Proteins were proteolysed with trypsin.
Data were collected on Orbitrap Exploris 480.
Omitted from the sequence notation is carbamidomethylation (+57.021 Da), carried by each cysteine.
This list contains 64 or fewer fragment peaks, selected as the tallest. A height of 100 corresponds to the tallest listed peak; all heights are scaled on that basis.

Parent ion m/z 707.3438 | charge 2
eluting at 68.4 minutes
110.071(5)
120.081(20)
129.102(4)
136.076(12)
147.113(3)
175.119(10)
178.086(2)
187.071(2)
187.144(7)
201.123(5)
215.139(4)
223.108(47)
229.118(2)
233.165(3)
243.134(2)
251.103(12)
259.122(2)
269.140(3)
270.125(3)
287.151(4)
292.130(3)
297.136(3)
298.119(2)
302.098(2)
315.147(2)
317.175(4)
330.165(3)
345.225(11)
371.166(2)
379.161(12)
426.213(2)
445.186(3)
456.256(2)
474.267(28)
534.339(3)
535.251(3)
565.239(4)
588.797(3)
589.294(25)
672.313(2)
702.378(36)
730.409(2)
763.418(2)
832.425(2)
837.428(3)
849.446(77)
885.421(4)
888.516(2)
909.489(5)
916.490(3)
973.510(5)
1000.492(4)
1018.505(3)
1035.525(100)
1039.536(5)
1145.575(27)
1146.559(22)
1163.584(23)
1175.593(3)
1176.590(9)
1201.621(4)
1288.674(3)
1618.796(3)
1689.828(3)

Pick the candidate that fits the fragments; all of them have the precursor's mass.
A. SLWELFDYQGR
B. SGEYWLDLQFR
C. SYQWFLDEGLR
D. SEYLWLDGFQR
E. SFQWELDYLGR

Answer C: SYQWFLDEGLR.

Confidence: 0.99
Peak labels:
mz,ion
175.119,y1
345.225,y3
474.267,y4
589.294,y5
702.378,y6
849.446,y7
1035.525,y8
1163.584,y9
251.103,b2
379.161,b3
565.239,b4
456.256,y4-H2O
832.425,y7-NH3
1018.505,y8-NH3
1145.575,y9-H2O
1146.559,y9-NH3
223.108,a2
187.071,int. EG
201.123,int. LD-CO
229.118,int. LD
287.151,int. QW-CO
292.130,int. YQ
302.098,int. DEG
315.147,int. QW
120.081,F immonium
136.076,Y immonium